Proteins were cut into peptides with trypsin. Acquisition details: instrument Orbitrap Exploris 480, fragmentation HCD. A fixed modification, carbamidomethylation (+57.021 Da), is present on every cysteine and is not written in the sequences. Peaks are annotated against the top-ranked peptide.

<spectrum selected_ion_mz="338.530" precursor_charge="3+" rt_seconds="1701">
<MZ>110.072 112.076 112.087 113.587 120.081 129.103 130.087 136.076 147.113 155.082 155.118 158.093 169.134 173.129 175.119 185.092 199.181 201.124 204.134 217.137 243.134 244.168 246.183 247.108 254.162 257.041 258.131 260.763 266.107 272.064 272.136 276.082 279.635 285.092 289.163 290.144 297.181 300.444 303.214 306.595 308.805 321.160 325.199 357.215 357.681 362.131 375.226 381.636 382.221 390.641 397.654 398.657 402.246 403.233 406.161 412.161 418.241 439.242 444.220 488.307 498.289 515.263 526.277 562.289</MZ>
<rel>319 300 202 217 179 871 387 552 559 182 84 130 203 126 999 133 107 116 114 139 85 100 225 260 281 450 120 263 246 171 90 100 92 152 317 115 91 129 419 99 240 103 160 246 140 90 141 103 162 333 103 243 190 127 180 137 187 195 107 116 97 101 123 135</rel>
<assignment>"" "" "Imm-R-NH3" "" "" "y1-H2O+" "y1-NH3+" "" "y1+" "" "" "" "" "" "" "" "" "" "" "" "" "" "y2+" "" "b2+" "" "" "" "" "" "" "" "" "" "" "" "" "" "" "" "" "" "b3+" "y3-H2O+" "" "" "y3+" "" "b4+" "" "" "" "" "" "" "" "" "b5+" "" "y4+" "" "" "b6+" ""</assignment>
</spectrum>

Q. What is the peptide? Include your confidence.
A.
1) RPAGGSLEVK - 99%

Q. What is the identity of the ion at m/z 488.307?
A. You are looking at y4+ at m/z 488.307, which corresponds to the last 4 residues (LEVK), charge 1+.